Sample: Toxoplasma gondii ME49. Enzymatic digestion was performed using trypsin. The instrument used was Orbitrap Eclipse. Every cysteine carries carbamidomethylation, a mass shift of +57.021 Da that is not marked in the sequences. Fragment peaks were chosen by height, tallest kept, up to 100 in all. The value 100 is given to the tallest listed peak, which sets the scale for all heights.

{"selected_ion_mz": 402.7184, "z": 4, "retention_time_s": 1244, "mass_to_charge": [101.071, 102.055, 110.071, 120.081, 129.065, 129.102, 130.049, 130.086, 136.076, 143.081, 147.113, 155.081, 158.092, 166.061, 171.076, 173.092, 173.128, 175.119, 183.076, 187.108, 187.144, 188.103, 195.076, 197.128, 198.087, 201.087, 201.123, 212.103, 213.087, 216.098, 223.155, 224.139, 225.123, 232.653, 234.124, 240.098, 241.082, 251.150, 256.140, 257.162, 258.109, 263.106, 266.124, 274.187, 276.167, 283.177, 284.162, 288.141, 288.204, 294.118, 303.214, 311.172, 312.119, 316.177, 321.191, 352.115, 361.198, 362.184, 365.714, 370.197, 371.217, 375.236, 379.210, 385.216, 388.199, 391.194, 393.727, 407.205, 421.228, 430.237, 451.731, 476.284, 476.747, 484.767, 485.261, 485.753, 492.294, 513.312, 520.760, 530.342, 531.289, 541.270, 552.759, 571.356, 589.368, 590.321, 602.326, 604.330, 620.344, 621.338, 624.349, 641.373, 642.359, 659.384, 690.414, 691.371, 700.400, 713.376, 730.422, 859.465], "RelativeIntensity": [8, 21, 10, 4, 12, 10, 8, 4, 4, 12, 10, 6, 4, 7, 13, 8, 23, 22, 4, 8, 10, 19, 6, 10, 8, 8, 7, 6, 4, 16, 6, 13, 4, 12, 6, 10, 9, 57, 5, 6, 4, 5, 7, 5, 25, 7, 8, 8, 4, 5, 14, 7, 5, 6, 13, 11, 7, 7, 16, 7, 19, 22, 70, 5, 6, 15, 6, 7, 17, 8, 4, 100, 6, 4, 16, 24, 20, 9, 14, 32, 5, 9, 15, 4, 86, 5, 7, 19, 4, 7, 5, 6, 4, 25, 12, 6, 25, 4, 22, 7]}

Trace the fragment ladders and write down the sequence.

In neutral form, the 4+ precursor at m/z 402.7184 has a mass of 1606.844 Da.

Start at 19.018 (water plus a proton) and follow the y series from the C-terminus:
y1 147.113: +128.095 = K
y2 303.214: +156.101 = R
y4 530.342: +227.128 = a gap that fits A + R, or L/I + N, or Q + V (order open)
y5 659.384: +129.042 = E
y6 730.422: +71.038 = A
y7 859.465: +129.043 = E
From the last y ion up to MH+: 748.39 = a stretch of undetermined residues

b ions read from the N-terminal end; the starting point is a proton (1.007):
b2 251.150: +250.143 = a gap that fits H + L/I (order open)
b3 379.210: +128.060 = Q
b4 492.294: +113.084 = L/I
b5 621.338: +129.044 = E

The complement of y 859.465 lies 128.06 from b 621.338: Q

Combined: [gap 250.143]QLEQEAE[gap 227.128]RK. These steps give only the mass of each gap. L stands for leucine or isoleucine, which have the same mass.

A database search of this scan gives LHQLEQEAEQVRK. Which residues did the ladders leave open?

250.143: LH, 250.143 by calculation
227.128: QV, 227.127 by calculation
Its calculated mass is 1606.843 Da, and the precursor gives 1606.844.

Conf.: almost certain, 99%
Labelled peaks: Imm-Q = 101.071; Imm-E = 102.055; Imm-H = 110.071; y1-H2O = 129.102; y1-NH3 = 130.086; y1 = 147.113; a2 = 223.155; b2 = 251.150; y4-NH3++ = 257.162; y2 = 303.214; b5++ = 311.172; y5-H2O++ = 321.191; b3-H2O = 361.198; b3-NH3 = 362.184; y6++ = 365.714; b3 = 379.210; y7-H2O++ = 421.228; y7++ = 430.237; y8-H2O++ = 485.261; y8-NH3++ = 485.753; b4 = 492.294; y4-NH3 = 513.312; y4 = 530.342; b5 = 621.338; y5-H2O = 641.373; y5-NH3 = 642.359; y5 = 659.384; y6 = 730.422; y7 = 859.465
Likely interfering peptide: NTLTSIR/2 at m/z 402.73, with y1 = 175.119; b2 = 216.098; y2 = 288.204; y3 = 375.236; y4 = 476.284; y5 = 589.368; y6 = 690.414